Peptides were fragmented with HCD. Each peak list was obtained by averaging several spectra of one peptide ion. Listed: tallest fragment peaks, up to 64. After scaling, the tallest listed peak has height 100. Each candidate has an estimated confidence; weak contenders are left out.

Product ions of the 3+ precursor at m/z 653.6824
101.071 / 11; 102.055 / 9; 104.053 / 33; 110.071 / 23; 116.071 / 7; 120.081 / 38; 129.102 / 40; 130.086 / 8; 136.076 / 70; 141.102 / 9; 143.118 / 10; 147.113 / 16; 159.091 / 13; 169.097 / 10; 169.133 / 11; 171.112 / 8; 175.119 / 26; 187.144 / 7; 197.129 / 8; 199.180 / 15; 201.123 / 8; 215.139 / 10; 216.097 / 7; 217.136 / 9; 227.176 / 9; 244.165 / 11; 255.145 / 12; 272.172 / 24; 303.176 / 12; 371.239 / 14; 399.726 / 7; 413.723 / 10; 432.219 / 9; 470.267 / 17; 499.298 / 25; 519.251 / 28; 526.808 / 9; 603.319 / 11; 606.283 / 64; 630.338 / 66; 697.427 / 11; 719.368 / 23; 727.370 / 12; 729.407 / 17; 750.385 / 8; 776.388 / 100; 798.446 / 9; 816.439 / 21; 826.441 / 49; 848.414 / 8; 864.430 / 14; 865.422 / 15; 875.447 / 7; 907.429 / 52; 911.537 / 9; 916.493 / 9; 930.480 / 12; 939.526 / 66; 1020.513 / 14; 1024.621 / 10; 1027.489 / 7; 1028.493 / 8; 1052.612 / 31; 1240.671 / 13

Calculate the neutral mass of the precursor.
1958.025 Da, calculated as (m/z − 1.00728) × 3.

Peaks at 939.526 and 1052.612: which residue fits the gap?
Gap of 113.086 observed, consistent with residue mass 113.084 for leucine or isoleucine (L/I).

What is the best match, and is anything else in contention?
{"LDRPTSGVLLMGLSSEAGR": 0.99}

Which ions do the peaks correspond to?
| m/z | ion |
|---|---|
| 175.119 | y1 |
| 303.176 | y3 |
| 432.219 | y4 |
| 519.251 | y5 |
| 606.283 | y6 |
| 719.368 | y7 |
| 776.388 | y8 |
| 907.429 | y9 |
| 1020.513 | y10 |
| 727.370 | b7 |
| 826.441 | b8 |
| 413.723 | b8 2+ |
| 939.526 | b9 |
| 470.267 | b9 2+ |
| 1052.612 | b10 |
| 526.808 | b10 2+ |
| 1240.671 | b12 |
| 201.123 | a2 |
| 798.446 | a8 |
| 911.537 | a9 |
| 1024.621 | a10 |
| 143.118 | int GL-CO |
| 171.112 | int GL |
| 199.180 | int LL-CO |
| 227.176 | int LL |
| 102.055 | imm(E) |
| 104.053 | imm(M) |

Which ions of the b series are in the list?
b7, b8, b9, b10 and b12.

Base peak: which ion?
m/z 776.388 = y8; the last 8 residues (GLSSEAGR), charge 1+.